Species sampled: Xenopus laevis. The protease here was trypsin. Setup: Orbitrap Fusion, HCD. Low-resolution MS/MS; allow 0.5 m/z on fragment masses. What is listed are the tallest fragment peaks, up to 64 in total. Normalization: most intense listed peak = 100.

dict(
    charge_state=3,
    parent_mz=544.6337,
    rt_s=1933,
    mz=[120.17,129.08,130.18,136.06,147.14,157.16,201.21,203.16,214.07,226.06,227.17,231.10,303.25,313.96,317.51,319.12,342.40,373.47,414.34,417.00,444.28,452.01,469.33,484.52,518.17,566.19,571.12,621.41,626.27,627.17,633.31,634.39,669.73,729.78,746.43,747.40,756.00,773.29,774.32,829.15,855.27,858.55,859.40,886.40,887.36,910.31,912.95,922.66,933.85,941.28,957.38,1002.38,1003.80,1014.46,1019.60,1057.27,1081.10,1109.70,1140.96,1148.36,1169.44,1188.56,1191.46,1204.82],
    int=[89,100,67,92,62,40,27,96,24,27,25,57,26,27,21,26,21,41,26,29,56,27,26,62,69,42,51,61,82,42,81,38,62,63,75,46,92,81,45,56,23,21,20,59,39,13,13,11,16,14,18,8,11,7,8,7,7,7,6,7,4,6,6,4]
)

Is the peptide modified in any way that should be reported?
No modifications to list.

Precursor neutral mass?
Taking the proton mass 1.00728 off the m/z and then multiplying by 3 gives 1630.879 Da.

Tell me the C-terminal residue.
K, lysine.

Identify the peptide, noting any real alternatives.
RSPVGEFLLDGGRTK
Est. probability: 0.99

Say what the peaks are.
- 129.08: a1 or y1-H2O
- 120.17: imm. F
- 626.27: b6
- 773.29: b7
- 633.31: y6
- 746.43: y7
- 518.17: y5
- 147.14: y1
- 886.40: b8
- 231.10: y4++ or y2-NH3
- 747.40: y7 isotope
- 774.32: b7 isotope
- 627.17: b6 isotope
- 887.36: b8 isotope
- 634.39: y6 isotope
- 226.06: b2-H2O
- 313.96: b6++
- 469.33: a5
- 317.51: y6++

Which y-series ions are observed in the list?
y1, y5, y6 and y7.